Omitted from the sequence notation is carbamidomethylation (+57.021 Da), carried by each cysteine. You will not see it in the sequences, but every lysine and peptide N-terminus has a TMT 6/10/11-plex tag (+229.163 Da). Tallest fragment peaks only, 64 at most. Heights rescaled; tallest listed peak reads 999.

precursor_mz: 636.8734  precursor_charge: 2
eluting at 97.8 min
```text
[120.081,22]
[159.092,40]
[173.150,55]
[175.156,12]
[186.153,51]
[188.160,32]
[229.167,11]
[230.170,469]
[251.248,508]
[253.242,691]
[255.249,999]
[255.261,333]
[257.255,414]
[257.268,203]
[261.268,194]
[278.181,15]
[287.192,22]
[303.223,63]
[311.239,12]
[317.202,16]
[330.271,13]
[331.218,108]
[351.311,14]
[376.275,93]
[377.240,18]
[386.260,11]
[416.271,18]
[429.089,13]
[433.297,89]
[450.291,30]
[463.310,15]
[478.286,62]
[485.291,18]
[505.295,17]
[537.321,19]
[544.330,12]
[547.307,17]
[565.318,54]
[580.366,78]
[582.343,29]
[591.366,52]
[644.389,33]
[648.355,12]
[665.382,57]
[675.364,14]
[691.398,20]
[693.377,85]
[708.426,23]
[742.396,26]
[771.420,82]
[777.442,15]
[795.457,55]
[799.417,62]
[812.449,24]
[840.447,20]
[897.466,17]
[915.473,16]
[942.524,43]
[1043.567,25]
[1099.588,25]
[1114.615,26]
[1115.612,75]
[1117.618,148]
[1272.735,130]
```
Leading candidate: TFSQFGK
Confidence in the match: 0.99
Not ruled out: none in contention
PTMs: only the fixed ones
Formula: C54[13C]8H95N11[15N]2O15
Theoretical neutral mass: 1271.7280 Da
Precursor mass error: +3.4 ppm
Share of listed intensity explained: 27%
Bond coverage: 6 of 6
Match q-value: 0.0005
Precursor neutral mass: 1271.732 Da
Order taken from the database: none
Marked peaks:
376.28	y1
433.30	y2
580.37	y3
708.43	y4
795.46	y5
942.52	y6
331.22	b1
478.29	b2
565.32	b3
693.38	b4
840.45	b5
897.47	b6
416.27	y2-NH3
691.40	y4-NH3
777.44	y5-H2O
547.31	b3-H2O
675.36	b4-H2O
303.22	a1
450.29	a2
537.32	a3
665.38	a4
812.45	a5
1272.74	precursor
120.08	imm(F)
230.17	cleaved tag

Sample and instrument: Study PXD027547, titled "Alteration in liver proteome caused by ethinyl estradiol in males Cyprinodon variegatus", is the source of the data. The sample was sourced from Cyprinodon variegatus. Digestion was done with trypsin. Measurements were performed with LTQ Orbitrap Elite as the instrument.